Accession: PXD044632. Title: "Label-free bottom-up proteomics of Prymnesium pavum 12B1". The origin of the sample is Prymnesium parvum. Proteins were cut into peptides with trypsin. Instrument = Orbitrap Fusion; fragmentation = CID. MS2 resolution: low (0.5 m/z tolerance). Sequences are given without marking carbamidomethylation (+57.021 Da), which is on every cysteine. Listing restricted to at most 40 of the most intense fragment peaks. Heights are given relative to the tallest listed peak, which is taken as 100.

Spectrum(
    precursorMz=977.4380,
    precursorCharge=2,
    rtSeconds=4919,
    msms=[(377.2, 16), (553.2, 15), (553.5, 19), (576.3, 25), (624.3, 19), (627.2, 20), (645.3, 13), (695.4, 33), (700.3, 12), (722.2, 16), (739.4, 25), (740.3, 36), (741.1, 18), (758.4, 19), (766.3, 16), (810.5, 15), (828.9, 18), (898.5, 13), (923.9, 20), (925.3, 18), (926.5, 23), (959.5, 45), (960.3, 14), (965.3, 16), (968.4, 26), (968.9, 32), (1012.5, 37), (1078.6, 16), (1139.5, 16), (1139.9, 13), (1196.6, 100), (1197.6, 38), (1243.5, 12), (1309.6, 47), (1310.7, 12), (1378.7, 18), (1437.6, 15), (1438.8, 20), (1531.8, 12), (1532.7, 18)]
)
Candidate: GSGDAEGAIGTLDAYGAADSR
Est. probability: 90%
Modifications: none
Formula: C79H124N24O34
Share of listed intensity explained: 55%
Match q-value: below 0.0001
Source protein: Protein phosphatase (AB1Y20_011671, A0AB34IJP8)
Protein positions: 395-415
Precursor neutral mass: 1952.861 Da
Order not shown by the fragments: G1-E6, G7-A8, T11-L12, G16-A18, D19-R21
Fragment annotation:
y12: 1196.6
y13: 1309.6
y12 13C: 1197.6
b9-H2O: 740.3
parent-H2O++: 968.4
y7: 739.4
y6: 576.3
b8-H2O: 627.2
b9: 758.4
b15: 1378.7
b9-H2O 13C: 741.1
y9: 925.3
y3: 377.2
y11: 1139.5
y7-NH3: 722.2
y8: 810.5
y15: 1437.6
b11-H2O: 898.5
b8: 645.3
y13 13C: 1310.7